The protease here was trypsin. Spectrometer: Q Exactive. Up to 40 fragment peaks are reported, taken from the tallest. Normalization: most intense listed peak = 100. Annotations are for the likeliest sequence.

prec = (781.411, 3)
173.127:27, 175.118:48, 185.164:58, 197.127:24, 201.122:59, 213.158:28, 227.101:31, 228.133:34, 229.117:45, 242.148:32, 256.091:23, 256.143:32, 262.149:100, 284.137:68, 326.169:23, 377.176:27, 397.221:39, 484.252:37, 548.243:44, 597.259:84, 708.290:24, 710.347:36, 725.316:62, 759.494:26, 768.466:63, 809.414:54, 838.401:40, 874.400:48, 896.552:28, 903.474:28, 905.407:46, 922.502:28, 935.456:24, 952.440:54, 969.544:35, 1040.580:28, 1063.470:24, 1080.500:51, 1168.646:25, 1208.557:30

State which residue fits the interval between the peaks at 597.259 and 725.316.
The separation is 128.057, consistent with glutamine (Q) at residue mass 128.059.

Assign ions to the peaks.
y1 +R (175.12), y2 +S (262.15), y3 +D (377.18), y5 +GY (597.26), y6 +Q (725.32), y7 +L (838.40), y8 +N (952.44), y9 +Q (1080.50), y10 +Q (1208.56), b2 +VL (213.16), b8 (922.50), y6-NH3 (708.29), y9-NH3 (1063.47), a2 (185.16), int. LS-CO (173.13), int. LS (201.12), int. PE (227.10), int. NL (228.13), int. EV (229.12), int. LQ (242.15), int. PW-CO (256.14), int. PW (284.14), int. PEV (326.17), int. LPW (397.22), int. PWLS (484.25), int. PWLSPE (710.35)

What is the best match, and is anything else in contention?
* VLPWLSPEVLQQNLQGYDSR	near certain, 99%